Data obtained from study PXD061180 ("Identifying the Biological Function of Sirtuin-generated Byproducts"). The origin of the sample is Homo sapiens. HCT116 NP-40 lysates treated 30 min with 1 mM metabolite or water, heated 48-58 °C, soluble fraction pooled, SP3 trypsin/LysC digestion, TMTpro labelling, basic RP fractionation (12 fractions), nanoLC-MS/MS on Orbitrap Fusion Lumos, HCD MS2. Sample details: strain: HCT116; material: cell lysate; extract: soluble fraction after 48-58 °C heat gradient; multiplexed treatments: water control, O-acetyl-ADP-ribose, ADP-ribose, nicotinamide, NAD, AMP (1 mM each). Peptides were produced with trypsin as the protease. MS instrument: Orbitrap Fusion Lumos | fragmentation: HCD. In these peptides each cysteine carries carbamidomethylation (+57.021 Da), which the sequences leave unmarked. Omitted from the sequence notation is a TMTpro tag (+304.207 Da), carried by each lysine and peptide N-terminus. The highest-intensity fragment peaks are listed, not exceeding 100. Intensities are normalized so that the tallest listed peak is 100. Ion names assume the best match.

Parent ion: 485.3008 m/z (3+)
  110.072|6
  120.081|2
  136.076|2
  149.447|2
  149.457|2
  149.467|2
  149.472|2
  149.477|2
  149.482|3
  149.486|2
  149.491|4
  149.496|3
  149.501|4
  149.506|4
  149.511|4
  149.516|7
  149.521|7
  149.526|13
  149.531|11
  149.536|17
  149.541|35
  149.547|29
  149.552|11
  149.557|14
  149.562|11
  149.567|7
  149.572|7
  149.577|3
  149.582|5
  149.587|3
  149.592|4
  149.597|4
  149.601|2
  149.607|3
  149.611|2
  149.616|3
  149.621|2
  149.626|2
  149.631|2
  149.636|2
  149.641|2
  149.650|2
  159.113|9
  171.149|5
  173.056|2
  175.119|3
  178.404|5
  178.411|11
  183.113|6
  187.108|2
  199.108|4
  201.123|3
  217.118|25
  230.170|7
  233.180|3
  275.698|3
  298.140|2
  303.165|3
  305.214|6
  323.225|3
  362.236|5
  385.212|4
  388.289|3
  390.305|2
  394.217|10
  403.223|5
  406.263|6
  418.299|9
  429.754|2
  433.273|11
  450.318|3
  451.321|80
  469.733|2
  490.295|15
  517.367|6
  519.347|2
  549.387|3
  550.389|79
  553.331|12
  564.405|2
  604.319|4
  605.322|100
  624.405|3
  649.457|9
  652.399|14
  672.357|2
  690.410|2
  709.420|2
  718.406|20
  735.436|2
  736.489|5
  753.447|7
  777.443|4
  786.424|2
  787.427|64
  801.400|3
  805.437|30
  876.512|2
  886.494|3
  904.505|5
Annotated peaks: 451.321: y1 +K, 550.389: y2 +V, 275.698: y2²⁺, 649.457: y3 +V, 736.489: y4 +S, 362.236: b1 +G, 433.273: b2 +A, 490.295: b3 +G, 605.322: b4 +D, 718.406: b5 +L, 805.437: b6 +S, 904.505: b7 +V, 787.427: b6-H2O, 886.494: b7-H2O, 690.410: a5, 777.443: a6, 876.512: a7, 159.113: int SV-CO, 173.056: int GD, 183.113: int LS-H2O, 187.108: int SV, 201.123: int LS, 305.214: tag ion
Best match: GAGDLSVVK (0.99)
Modified residues: only the fixed ones | Theoretical neutral mass: 1452.8797 Da | Mass error: +0.6 ppm | Share of listed intensity explained: 52% | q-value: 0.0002 | Protein: Peroxisomal trans-2-enoyl-CoA reductase (PECR, Q9BY49) | Protein positions: 283-291 | Organism: Homo sapiens | Neutral mass: 1452.881 Da